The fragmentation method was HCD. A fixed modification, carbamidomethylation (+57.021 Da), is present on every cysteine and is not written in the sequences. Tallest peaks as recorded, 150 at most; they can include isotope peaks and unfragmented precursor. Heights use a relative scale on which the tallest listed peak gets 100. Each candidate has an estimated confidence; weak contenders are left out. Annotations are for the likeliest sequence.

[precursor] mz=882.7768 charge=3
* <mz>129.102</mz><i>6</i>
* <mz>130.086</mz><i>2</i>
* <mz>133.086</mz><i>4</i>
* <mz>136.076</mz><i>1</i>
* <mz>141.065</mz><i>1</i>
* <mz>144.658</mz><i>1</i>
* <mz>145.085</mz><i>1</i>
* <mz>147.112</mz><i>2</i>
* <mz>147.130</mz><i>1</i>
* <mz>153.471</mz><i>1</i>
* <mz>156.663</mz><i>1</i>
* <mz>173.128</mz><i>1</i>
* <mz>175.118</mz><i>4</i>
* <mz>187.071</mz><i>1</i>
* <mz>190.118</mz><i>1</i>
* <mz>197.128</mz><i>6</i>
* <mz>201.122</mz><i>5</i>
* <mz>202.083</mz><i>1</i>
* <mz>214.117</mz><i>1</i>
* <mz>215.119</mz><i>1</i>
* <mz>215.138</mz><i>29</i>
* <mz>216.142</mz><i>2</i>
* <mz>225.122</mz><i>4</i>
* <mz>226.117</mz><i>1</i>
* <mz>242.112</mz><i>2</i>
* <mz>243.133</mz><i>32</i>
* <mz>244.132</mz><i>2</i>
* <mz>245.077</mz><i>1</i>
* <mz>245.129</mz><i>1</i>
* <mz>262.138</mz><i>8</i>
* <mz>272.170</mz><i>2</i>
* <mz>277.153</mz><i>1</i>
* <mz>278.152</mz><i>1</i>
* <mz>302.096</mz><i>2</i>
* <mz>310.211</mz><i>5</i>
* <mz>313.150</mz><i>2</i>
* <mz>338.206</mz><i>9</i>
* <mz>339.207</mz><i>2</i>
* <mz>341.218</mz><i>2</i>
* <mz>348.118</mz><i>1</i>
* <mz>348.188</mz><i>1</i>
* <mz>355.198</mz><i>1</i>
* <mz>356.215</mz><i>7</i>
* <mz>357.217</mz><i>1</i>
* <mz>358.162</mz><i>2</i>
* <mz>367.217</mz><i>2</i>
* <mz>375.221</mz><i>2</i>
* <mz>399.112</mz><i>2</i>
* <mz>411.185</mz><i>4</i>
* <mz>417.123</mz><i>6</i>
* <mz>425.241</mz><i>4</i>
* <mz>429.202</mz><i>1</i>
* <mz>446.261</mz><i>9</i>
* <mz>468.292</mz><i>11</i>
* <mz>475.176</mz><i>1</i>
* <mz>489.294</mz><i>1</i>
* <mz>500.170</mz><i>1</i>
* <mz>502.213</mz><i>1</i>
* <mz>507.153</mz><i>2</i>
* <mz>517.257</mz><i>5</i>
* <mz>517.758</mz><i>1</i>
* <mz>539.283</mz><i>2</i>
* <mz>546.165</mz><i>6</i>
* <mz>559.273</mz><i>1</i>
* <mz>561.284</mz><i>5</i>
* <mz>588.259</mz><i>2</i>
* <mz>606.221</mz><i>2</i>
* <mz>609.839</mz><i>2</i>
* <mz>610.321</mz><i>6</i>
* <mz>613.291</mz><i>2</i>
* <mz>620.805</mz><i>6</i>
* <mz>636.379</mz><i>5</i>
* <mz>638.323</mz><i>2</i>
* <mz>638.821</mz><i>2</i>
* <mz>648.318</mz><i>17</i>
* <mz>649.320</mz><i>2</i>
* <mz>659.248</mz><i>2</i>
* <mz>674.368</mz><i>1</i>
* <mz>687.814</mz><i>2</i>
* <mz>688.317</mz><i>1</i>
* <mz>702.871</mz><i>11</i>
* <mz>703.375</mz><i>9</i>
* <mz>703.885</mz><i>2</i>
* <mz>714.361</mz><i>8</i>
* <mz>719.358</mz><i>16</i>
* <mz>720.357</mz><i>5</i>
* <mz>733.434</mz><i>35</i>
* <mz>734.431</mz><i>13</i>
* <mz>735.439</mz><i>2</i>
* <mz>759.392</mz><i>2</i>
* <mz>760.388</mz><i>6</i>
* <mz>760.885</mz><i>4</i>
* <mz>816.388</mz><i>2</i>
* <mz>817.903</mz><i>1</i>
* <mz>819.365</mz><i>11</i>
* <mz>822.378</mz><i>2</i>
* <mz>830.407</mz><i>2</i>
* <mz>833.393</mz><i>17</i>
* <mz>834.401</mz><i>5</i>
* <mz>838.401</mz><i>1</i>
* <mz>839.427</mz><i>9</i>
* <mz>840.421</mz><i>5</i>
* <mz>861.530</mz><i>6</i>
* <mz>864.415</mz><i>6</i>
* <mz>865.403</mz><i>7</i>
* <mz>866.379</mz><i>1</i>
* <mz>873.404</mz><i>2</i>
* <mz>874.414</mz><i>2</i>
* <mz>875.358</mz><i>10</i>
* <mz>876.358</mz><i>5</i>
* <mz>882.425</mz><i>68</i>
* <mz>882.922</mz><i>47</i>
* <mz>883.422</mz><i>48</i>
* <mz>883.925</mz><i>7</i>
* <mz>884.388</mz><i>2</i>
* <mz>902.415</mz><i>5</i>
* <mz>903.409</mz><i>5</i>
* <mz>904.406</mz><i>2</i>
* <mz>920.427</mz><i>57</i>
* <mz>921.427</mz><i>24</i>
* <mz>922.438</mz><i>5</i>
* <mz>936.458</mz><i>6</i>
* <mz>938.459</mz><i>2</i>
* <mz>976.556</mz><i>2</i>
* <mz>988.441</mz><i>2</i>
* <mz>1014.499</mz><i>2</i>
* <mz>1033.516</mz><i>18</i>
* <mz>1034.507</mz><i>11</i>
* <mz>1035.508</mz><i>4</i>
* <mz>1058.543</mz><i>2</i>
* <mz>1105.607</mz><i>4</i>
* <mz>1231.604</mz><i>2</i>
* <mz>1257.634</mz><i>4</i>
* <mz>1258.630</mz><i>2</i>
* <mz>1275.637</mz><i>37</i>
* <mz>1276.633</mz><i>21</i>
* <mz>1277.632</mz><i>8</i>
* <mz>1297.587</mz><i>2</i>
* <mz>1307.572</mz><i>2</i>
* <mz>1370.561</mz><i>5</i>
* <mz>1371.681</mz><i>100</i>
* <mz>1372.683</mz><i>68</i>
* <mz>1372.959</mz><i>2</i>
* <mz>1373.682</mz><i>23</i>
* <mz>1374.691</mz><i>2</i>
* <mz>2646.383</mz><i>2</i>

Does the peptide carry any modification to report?
Nope.

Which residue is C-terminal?
That is lysine (K).

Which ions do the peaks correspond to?
147.112	y(1)+
262.138	y(2)+
375.221	y(3)+
446.261	y(4)+
561.284	y(5)+
648.318	y(6)+
719.358	y(7)+
833.393	y(8)+
920.427	y(9)+
1033.516	y(10)+
517.257	y(10)++
1275.637	y(12)+
638.323	y(12)++
1371.681	b(11)+
129.102	y(1)-H2O+
130.086	y(1)-NH3+
244.132	y(2)-H2O+
215.119	y(4)-NH3++
902.415	y(9)-H2O+
903.409	y(9)-NH3+
1257.634	y(12)-H2O+
1034.507	b(18)-H2O++
173.128	IS-CO internal
187.071	DA internal
201.122	IS internal
202.083	SN internal
215.138	EI-CO internal
225.122	EI-H2O internal
243.133	EI internal
338.206	ELI-H2O internal
356.215	ELI internal
136.076	immonium Y
216.142	EI-CO internal M+1
339.207	ELI-H2O internal M+1
357.217	ELI internal M+1
517.758	y(10)++ M+1
638.821	y(12)++ M+1
649.320	y(6)+ M+1
720.357	y(7)+ M+1
834.401	y(8)+ M+1
904.406	y(9)-NH3+ M+1
921.427	y(9)+ M+1
1258.630	y(12)-H2O+ M+1
1276.633	y(12)+ M+1
1277.632	y(12)+ M+2
1372.683	b(11)+ M+1
1373.682	b(11)+ M+2
1374.691	b(11)+ M+3

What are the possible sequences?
{"TFYSNKEIFLQELISNASDALDK": "very high"}